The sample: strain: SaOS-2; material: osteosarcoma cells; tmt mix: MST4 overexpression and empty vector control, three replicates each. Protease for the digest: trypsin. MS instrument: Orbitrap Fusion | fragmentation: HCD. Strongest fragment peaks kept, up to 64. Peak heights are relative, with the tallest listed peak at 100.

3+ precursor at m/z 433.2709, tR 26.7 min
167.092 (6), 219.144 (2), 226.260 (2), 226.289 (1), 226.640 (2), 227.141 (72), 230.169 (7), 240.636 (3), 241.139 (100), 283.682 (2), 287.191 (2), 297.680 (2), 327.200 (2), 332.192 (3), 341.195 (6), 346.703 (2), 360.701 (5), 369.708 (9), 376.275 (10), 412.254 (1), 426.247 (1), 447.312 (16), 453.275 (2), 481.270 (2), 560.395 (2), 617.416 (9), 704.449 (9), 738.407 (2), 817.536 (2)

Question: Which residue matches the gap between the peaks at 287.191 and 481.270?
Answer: They sit 194.079 apart, and that matches histidine (H) with carbamidomethylation (residue mass 194.080).

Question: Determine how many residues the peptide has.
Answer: A total of 8 residues.

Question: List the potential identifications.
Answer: [TMT6plex]-GH[Carbamidomethyl]LSGLAK[TMT6plex]
Estimated probability: 0.90

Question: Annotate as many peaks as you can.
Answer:
b2^2: 241.139
y2: 447.312
y1: 376.275
y5: 704.449
y4: 617.416
b5^2: 369.708
whole tag: 230.169
b4^2: 341.195
b5-18^2: 360.701
b4-18^2: 332.192
y3: 560.395
b1: 287.191
y6: 817.536
b2: 481.270
b3^2: 297.680
b5: 738.407
a2: 453.275
b6^2: 426.247

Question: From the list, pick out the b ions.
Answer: b1, b2, b3, b4, b5 and b6.

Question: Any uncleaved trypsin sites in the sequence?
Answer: None.

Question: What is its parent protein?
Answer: Plectin (PLEC, Q15149), residues 916 to 923.